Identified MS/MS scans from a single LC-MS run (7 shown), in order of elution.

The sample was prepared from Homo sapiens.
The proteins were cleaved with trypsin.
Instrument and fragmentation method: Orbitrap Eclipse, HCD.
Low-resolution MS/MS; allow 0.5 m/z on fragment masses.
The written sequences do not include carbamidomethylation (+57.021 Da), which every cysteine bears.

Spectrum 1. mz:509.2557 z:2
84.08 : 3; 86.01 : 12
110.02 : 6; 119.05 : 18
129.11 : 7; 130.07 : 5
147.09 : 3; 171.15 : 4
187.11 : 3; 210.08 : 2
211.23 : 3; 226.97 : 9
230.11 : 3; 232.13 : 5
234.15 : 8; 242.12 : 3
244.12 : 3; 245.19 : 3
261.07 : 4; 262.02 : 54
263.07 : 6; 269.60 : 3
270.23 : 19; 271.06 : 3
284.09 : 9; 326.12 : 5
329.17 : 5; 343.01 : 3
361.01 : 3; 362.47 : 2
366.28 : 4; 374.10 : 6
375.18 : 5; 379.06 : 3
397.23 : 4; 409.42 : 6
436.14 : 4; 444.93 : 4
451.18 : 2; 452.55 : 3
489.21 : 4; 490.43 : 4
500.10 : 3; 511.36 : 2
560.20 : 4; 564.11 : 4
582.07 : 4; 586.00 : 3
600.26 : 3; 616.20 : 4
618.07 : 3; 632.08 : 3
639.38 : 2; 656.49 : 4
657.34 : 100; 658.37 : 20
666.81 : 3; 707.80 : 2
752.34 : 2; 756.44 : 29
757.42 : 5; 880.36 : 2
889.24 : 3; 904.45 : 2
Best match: TCVPADINK
Match confidence: 99%
Formula: C42H72N12O15S
Calculated mass: 1016.4961 Da
Ion assignments:
| m/z | ion |
|---|---|
| 657.34 | y6 |
| 262.02 | b2 |
| 756.44 | y7 |
| 658.37 | y6 iso1 |
| 86.01 | imm. L/I |
| 234.15 | a2 |
| 129.11 | y1-H2O |
| 374.10 | y3 |
| 261.07 | y2 |
| 560.20 | y5 |
| 489.21 | y4 |
| 147.09 | y1 |
| 361.01 | b3 |
| 511.36 | b5-H2O |
| 639.38 | y6-H2O |

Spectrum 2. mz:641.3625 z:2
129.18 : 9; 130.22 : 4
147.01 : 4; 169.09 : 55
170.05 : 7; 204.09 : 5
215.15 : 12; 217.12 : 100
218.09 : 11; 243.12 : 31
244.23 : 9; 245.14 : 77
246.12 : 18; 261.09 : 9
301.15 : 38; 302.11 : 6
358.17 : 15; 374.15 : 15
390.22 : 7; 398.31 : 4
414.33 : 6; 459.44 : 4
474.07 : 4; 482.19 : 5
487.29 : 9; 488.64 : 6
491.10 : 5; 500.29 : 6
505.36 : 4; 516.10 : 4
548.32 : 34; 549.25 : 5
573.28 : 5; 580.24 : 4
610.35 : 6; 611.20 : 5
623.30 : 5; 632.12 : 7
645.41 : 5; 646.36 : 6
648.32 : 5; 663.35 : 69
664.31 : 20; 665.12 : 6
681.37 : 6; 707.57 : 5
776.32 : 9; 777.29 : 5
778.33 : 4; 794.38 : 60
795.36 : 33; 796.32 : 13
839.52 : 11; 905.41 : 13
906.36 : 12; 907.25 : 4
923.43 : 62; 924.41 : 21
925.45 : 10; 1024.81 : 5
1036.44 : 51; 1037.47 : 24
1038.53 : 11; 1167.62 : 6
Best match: EDINSHVIKVK
Match confidence: 95%
Formula: C56H96N16O18
Calculated mass: 1280.7089 Da
Ion assignments:
| m/z | ion |
|---|---|
| 217.12 | a2 |
| 245.14 | b2 |
| 1036.44 | b9 |
| 374.15 | y3 |
| 358.17 | b3 |
| 129.18 | y1-H2O |
| 487.29 | y4 |
| 147.01 | y1 |

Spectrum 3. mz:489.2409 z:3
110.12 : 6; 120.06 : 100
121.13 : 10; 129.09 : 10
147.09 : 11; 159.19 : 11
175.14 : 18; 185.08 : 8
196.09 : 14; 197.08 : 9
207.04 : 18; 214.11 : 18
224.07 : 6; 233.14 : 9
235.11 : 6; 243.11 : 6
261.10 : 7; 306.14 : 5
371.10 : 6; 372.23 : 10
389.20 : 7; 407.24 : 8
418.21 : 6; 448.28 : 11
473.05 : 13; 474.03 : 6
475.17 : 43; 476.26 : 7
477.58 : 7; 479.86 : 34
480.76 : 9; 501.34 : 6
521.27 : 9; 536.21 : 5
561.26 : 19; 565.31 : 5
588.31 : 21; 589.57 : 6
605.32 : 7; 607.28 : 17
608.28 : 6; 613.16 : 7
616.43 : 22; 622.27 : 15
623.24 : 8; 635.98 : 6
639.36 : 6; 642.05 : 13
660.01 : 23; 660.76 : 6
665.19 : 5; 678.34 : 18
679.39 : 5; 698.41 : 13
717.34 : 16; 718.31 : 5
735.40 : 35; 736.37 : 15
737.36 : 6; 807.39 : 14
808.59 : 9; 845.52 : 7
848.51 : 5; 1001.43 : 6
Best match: FSTEGHEAAFTIR
Match confidence: 99%
Formula: C65H96N18O21
Calculated mass: 1464.6997 Da
Ion assignments:
| m/z | ion |
|---|---|
| 120.06 | imm. F |
| 660.01 | y12++ |
| 616.43 | y11++ |
| 207.04 | a2 |
| 175.14 | y1 |
| 678.34 | y6 |
| 607.28 | y5 |
| 807.39 | y7 |
| 473.05 | y8++ |
| 372.23 | y3-NH3 |
| 389.20 | y3 |
| 110.12 | imm. H |
| 1001.43 | y9 |
| 608.28 | y5 iso1 |
| 235.11 | b2 |
| 371.10 | y3-H2O |
| 501.34 | y9++ |
| 536.21 | y4 |
| 679.39 | y6 iso1 |

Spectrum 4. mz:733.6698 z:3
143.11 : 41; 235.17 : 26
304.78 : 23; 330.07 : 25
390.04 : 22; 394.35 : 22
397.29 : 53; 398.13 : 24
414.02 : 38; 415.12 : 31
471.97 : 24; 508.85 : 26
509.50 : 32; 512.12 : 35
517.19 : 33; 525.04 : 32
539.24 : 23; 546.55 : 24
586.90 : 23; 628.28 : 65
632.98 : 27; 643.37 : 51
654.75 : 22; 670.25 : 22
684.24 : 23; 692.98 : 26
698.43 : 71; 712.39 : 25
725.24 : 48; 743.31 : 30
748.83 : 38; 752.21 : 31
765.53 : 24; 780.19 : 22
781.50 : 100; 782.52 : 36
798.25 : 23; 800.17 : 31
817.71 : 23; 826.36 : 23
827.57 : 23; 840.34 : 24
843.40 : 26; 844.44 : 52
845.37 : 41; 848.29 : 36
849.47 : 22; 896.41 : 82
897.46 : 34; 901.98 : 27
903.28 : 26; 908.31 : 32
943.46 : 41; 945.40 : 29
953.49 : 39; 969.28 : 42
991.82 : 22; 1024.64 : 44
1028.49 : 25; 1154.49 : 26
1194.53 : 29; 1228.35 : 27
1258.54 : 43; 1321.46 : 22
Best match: IYHVDDTPSGSMDGVLDYSK
Match confidence: 99%
Formula: C95H143N23O35S
Calculated mass: 2197.9838 Da
Ion assignments:
| m/z | ion |
|---|---|
| 781.50 | y7 |
| 896.41 | y8 |
| 628.28 | b5 |
| 397.29 | y3 |
| 844.44 | b7 or b16++ |
| 643.37 | b12-H2O++ |
| 1258.54 | y12 |
| 414.02 | b3 |
| 782.52 | y7 iso1 |
| 512.12 | y4 |
| 897.46 | y8 iso1 |
| 743.31 | b6 |
| 901.98 | b17++ |
| 1154.49 | b11-H2O or y11-NH3 |
| 1028.49 | b9 |
| 586.90 | b11++ |
| 826.36 | b7-H2O |

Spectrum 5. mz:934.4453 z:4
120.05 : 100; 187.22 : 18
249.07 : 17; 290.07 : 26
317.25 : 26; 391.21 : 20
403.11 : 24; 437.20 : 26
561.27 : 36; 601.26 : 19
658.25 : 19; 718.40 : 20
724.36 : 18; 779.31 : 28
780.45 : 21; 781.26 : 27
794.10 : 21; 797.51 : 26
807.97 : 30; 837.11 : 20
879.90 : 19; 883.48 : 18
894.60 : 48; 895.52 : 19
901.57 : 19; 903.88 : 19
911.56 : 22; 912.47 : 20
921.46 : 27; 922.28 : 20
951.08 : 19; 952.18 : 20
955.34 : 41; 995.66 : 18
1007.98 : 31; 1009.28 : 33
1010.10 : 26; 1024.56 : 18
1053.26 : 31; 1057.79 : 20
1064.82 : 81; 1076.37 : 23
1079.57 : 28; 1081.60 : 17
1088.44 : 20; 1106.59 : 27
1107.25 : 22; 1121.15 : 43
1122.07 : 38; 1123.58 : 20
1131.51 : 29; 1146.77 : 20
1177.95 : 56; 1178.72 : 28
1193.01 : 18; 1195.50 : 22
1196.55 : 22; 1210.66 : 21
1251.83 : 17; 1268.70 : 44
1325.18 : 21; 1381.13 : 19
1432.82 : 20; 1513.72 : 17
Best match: AAFECMYTLLDSCLDRLDIFEFLNHVEDGLK
Match confidence: 99%
Formula: C166H252N40O52S3
Calculated mass: 3733.7466 Da
Ion assignments:
| m/z | ion |
|---|---|
| 120.05 | imm. F |
| 561.27 | y5 |
| 1009.28 | y25+++ |
| 1053.26 | y26+++ |
| 921.46 | y23+++ |
| 1106.59 | y27+++ |
| 797.51 | y7 |
| 290.07 | b3 |
| 317.25 | y3 |
| 911.56 | y8 |
| 1210.66 | y20++ |
| 391.21 | a4 |
| 1088.44 | b18++ |
| 1381.13 | y23++ |
| 724.36 | y12++ |
| 1024.56 | y9 |
| 1513.72 | y25++ |

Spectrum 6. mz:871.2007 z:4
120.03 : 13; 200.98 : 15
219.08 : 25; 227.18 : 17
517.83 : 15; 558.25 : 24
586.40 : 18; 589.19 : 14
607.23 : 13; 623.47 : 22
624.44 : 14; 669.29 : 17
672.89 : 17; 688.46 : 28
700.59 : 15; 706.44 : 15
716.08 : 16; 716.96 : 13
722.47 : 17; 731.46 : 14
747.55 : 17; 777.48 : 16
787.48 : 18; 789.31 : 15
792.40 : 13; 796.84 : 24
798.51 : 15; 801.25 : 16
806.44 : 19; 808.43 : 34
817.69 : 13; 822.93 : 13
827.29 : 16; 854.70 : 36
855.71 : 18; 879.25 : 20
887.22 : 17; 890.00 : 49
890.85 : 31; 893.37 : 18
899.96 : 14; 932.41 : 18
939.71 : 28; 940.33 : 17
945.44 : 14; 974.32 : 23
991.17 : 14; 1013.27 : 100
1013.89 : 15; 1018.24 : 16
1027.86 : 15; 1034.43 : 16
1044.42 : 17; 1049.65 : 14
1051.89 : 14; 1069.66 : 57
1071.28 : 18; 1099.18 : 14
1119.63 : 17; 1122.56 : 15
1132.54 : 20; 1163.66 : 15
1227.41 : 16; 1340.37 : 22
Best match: FAVSAESLPETLVIFVADMSRPWTVMESLQK
Match confidence: 90%
Formula: C158H249N37O47S2
Calculated mass: 3480.7673 Da
Ion assignments:
| m/z | ion |
|---|---|
| 1013.27 | y17++ |
| 1069.66 | y18++ |
| 890.00 | y15++ |
| 854.70 | y14++ |
| 939.71 | y16++ |
| 219.08 | b2 |
| 1132.54 | b11 or b21++ |
| 893.37 | y23+++ |
| 586.40 | y5-H2O |
| 787.48 | b8-H2O |
| 945.44 | b18++ |
| 731.46 | y12++ |
| 120.03 | imm. F |

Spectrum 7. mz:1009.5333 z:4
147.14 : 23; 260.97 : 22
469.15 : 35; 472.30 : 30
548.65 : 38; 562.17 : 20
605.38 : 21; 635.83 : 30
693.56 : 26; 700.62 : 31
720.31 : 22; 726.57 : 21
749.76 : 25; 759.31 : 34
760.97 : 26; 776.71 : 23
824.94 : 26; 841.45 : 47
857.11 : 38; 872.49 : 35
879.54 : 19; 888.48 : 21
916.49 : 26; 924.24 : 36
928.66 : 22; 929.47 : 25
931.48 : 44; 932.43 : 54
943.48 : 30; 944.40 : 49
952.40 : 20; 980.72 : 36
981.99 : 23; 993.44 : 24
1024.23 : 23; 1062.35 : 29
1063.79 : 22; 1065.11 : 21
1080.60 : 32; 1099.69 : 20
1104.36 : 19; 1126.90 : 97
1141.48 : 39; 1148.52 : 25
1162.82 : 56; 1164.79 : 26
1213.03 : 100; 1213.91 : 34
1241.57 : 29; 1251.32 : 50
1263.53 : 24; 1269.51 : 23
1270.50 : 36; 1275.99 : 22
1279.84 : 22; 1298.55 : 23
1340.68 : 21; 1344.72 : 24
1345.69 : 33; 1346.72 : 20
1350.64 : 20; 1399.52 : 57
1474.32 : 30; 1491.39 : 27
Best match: IAGILHYYPLEEVLTAEYLLEEFRPDLIEMVLDK
Match confidence: 90%
Formula: C189H292N40O55S
Calculated mass: 4034.1002 Da
Ion assignments:
| m/z | ion |
|---|---|
| 1213.03 | y20++ |
| 1126.90 | y18++ |
| 1399.52 | b12 |
| 931.48 | b8 |
| 1141.48 | b10 |
| 857.11 | b15++ |
| 1270.50 | b11 |
| 980.72 | y16++ |
| 700.62 | b12++ |
| 635.83 | b11++ |
| 1062.35 | y17++ |
| 749.76 | b13++ |
| 147.14 | y1 |
| 1269.51 | y21++ |
| 1063.79 | b27+++ |
| 605.38 | b6 or y5 |
| 879.54 | y22+++ |